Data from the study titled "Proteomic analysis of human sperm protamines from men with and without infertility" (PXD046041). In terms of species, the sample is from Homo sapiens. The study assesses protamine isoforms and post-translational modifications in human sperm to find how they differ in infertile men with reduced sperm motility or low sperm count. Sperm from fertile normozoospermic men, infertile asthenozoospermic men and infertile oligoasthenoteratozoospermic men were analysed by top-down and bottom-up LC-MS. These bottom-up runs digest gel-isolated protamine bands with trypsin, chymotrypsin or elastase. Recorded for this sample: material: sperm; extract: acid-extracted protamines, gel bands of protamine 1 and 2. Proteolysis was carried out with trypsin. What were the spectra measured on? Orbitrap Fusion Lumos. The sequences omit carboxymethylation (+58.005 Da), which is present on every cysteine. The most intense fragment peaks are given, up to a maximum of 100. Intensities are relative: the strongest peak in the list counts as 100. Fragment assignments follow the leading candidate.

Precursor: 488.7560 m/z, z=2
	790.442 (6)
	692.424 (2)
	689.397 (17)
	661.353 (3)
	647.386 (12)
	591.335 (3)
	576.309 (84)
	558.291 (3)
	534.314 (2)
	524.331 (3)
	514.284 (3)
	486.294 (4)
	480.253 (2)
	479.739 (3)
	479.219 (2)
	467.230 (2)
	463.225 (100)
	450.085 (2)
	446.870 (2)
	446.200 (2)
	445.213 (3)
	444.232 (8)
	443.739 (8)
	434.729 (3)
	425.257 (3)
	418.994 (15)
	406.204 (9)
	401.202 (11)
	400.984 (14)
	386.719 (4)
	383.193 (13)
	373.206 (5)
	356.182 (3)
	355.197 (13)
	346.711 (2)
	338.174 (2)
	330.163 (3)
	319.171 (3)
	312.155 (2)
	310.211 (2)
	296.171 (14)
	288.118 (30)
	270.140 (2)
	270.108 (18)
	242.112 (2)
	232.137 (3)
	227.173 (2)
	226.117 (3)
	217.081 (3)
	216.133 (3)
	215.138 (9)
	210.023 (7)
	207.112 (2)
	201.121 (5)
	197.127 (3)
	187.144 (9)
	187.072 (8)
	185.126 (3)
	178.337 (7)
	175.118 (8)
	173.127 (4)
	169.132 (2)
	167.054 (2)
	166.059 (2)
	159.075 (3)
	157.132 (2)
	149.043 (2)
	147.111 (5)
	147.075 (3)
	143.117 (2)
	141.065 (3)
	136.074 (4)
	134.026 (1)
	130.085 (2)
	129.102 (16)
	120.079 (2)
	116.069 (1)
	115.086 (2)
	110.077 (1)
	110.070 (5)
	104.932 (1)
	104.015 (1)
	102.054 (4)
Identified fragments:
175.118  y1
232.137  y2
319.171  y3
406.204  y4
463.225  y5
576.309  y6
689.397  y7
790.442  y8
187.072  b2
288.118  b3
401.202  b4
514.284  b5
445.213  y5-H2O
446.200  y5-NH3
558.291  y6-H2O
386.719  y8-H2O++
444.232  y9-H2O++
270.108  b3-H2O
383.193  b4-H2O
159.075  a2
373.206  a4
486.294  a5
187.144  int TL-CO
197.127  int TL-H2O
215.138  int TL
217.081  int DT
227.173  int LL
312.155  int DTL-H2O
330.163  int DTL
Ranked matches:
1. ADTLLGSSGR (99%)
Chemical formula: C39H69N13O16
Mass error: -1.1 ppm
Protein's organism: Homo sapiens
Measured neutral mass: 975.497 Da
Residues whose order the peaks leave open: A1-D2